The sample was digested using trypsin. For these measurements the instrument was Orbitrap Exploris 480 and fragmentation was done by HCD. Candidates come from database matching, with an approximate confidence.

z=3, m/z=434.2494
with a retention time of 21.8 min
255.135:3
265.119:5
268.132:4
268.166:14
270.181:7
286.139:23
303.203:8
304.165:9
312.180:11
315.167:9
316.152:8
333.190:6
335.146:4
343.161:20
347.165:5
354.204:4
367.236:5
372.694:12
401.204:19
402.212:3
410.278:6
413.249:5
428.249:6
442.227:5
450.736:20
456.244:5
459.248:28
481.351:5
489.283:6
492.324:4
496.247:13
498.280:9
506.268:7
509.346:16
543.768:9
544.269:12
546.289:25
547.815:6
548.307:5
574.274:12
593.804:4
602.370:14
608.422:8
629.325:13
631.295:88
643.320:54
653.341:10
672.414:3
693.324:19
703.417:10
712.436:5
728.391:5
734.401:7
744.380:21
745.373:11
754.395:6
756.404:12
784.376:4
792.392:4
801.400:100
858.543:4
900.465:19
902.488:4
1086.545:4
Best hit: KLPAVVM(+15.99)LEER (90%)
Theoretical neutral mass: 1299.7221 Da
Intensity explained: 16%
Residues the ladder does not order: K1-A4, L8-E9, E10-R11
Fragment matches:
y4	546.289
y5	693.324
b5	509.346
y5-CH4SO	629.325
y5-CH4SO++	315.167
y2	304.165
b6	608.422
p-H2O+++	428.249
b4	410.278
a5	481.351
y5++	347.165
y6-CH4SO	728.391
y6	792.392
b5-NH3	492.324
Likely also present: LVGEVGLGDFHR/3 at m/z 433.57, with b3 270.181, y2 312.180, y3 459.248, y4 574.274, y5 631.295, y6 744.380, y7 801.400, y8 900.465